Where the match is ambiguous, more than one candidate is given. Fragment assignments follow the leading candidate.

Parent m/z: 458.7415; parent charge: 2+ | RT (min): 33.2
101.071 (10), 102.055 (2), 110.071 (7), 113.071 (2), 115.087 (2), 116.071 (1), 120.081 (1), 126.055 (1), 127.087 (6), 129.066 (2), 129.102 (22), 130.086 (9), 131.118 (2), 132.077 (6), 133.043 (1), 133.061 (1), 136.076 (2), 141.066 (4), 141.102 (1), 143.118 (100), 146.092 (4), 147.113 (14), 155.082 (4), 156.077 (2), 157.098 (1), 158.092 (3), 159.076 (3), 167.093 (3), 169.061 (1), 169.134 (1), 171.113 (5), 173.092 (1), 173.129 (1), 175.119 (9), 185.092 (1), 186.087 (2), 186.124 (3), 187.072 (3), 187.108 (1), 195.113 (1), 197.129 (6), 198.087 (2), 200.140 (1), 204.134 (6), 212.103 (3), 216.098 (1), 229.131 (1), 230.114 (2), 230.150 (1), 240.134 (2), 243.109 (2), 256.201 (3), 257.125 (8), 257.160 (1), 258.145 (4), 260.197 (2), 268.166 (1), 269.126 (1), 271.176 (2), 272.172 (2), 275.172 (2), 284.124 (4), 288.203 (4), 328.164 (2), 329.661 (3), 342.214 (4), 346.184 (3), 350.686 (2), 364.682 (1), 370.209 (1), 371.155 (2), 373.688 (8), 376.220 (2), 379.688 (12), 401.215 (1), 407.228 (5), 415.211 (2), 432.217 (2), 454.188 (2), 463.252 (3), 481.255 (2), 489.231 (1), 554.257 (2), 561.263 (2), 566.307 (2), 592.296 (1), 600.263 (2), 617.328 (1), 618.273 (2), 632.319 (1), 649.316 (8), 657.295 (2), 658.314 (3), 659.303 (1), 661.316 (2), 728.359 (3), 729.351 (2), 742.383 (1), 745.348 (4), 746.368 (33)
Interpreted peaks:
147.113 y1 +K
275.172 y2 +Q
376.220 y3 +T
463.252 y4 +S
592.296 y5 +E
649.316 y6 +G
746.368 y7 +P
373.688 y7 2+
171.113 b1 +[Carbamidomethyl]-I
268.166 b2 +P
129.102 y1-H2O
130.086 y1-NH3
257.160 y2-H2O
258.145 y2-NH3
728.359 y7-H2O
364.682 y7-H2O 2+
143.118 a1
127.087 internal-PG-CO
155.082 internal-PG
159.076 internal-GE-CO
169.061 internal-GE-H2O
187.072 internal-GE
212.103 internal-TQ-H2O
230.114 internal-TQ
284.124 internal-PGE
371.155 internal-PGES
600.263 internal-PGESTQ
101.071 Q immonium
102.055 E immonium
Best match: [Carbamidomethyl]-IPGESTQK
Est. probability: 90%
Modified residues: carbamidomethylation on the N-terminus
Chemical formula: C38H65N11O15
Calculated monoisotopic mass: 915.4662 Da
Precursor error: +2.5 ppm
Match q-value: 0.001
Species: Homo sapiens
Order not fixed by the main ion series: none

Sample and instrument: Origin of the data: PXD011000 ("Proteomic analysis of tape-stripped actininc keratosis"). In terms of species, the sample is from Homo sapiens. Recorded for this sample: material: skin stratum corneum (tape strip); clinical group: actinic keratosis lesion. Digestion protease: trypsin. The mass spectrometer used was Q Exactive, with HCD as the fragmentation method.